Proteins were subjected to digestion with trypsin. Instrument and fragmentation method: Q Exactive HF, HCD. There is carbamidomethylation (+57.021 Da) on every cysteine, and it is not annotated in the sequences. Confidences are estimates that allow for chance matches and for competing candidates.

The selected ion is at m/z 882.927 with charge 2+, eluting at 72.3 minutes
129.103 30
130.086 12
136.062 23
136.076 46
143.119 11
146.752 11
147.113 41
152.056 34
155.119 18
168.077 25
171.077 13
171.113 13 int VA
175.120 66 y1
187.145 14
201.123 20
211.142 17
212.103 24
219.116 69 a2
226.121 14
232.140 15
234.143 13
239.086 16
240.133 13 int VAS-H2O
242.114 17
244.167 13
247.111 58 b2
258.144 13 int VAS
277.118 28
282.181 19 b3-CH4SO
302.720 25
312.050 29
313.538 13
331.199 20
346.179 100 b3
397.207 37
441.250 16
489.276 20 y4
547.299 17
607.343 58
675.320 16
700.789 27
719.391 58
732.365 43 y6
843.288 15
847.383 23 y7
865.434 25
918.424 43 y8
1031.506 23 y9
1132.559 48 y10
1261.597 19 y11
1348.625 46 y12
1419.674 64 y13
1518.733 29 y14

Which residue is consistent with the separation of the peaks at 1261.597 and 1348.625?
That is a gap of 87.028, so it matches serine (S) (residue mass 87.032).

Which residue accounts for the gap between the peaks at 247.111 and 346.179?
Here the gap is 99.068, a match for valine (V) with its residue mass of 99.068.

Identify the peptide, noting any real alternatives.
#1 M[Oxidation]VVASETIADQDSNIR (very high)

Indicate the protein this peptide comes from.
FYVE-type domain-containing protein (rabn-5, Q19088, Caenorhabditis elegans), residues 249 to 264.

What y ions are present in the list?
y1, y4, y6, y7, y8, y9, y10, y11, y12, y13 and y14.

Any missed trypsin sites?
Missed sites: 0.

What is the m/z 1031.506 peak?
The peak at m/z 1031.506 belongs to y9, i.e. the last 9 residues (IADQDSNIR), charge 1+.